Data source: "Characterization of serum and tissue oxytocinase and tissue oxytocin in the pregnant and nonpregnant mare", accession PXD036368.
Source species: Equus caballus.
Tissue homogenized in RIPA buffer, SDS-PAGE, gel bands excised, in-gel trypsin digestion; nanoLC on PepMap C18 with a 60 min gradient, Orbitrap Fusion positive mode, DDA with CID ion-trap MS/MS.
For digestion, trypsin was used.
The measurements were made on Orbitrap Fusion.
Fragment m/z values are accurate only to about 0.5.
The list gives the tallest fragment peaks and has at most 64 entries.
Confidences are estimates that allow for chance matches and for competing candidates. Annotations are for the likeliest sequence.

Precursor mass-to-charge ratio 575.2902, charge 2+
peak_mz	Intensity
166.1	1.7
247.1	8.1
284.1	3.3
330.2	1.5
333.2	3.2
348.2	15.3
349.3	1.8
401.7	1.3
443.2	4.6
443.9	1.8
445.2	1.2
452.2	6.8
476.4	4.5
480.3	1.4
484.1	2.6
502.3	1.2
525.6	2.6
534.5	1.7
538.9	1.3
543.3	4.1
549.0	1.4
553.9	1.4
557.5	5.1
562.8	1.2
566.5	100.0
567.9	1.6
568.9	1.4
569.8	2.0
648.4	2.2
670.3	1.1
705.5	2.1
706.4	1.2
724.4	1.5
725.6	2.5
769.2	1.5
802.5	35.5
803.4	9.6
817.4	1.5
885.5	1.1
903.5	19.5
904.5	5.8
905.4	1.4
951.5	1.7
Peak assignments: 566.5 -> precursor-H2O²⁺; 802.5 -> y8; 903.5 -> y9; 348.2 -> b3; 803.4 -> y8 isotope; 247.1 -> b2; 452.2 -> y9²⁺; 904.5 -> y9 isotope; 333.2 -> y3; 484.1 -> b5-H2O; 648.4 -> y6; 705.5 -> y7; 480.3 -> y4; 706.4 -> y7 isotope
Potential peptides:
* VM[Oxidation]TPGPAFTGR: very strong
Formula: C50H80N14O15S; Precursor error: +0.9 ppm; Cleavages seen: 6 of 10; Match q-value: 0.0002; Protein: Immunoglobulin V-set domain-containing protein (A0A5F5Q148); Protein positions: 192-202; Neutral mass: 1148.566 Da